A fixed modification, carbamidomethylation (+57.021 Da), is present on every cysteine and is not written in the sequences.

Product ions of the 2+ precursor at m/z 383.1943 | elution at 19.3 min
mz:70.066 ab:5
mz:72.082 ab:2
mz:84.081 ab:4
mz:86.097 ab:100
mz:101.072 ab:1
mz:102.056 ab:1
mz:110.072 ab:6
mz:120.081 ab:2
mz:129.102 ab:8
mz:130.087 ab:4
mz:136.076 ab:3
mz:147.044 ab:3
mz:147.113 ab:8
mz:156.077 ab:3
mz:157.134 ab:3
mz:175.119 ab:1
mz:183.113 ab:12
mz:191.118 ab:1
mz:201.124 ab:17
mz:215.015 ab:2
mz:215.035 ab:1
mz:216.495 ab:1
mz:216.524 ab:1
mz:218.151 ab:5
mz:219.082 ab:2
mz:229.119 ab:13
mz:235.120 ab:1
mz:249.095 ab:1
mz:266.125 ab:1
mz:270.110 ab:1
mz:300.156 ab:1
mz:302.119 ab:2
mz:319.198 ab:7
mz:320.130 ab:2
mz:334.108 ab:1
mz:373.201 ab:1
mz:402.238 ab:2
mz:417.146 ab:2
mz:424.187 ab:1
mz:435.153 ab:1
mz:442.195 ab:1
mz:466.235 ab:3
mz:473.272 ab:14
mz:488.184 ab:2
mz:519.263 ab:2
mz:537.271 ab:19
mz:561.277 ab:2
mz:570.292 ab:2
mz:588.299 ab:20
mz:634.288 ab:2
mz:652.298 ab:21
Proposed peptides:
1. LDAM[Oxidation]TAK (confident)
Chemical formula: C31H56N8O12S; Calculated monoisotopic mass: 764.3738 Da; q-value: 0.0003; From protein: Uncharacterized protein (Esi_0283_0013, D8LK88); Protein's organism: Ectocarpus siliculosus; Neutral mass: 764.374 Da
Matched peaks:
* 147.113 = y(1)
* 218.151 = y(2)
* 319.198 = y(3)
* 466.235 = y(4)
* 537.271 = y(5)
* 652.298 = y(6)
* 229.119 = b(2)
* 300.156 = b(3)
* 129.102 = y(1)-H2O
* 130.087 = y(1)-NH3
* 402.238 = y(4)-CH4SO
* 473.272 = y(5)-CH4SO
* 519.263 = y(5)-H2O
* 588.299 = y(6)-CH4SO
* 634.288 = y(6)-H2O
* 201.124 = a(2)
* 219.082 = internal-AM[Oxidation]
* 302.119 = internal-AM[Oxidation]T-H2O
* 320.130 = internal-AM[Oxidation]T
* 334.108 = internal-DAM[Oxidation]
* 435.153 = internal-DAM[Oxidation]T
* 84.081 = immonium K-NH3
* 86.097 = immonium L/I

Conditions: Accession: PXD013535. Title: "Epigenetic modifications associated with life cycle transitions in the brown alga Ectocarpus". The specimen is from Ectocarpus siliculosus. Sample conditions: strain: Ec32; material: histones from isolated nuclei; extract: acid-extracted histones, SDS-PAGE gel band, protease digest. The peptides come from proteins digested with trypsin. The spectra come from Q Exactive HF-X, and fragmentation was by HCD.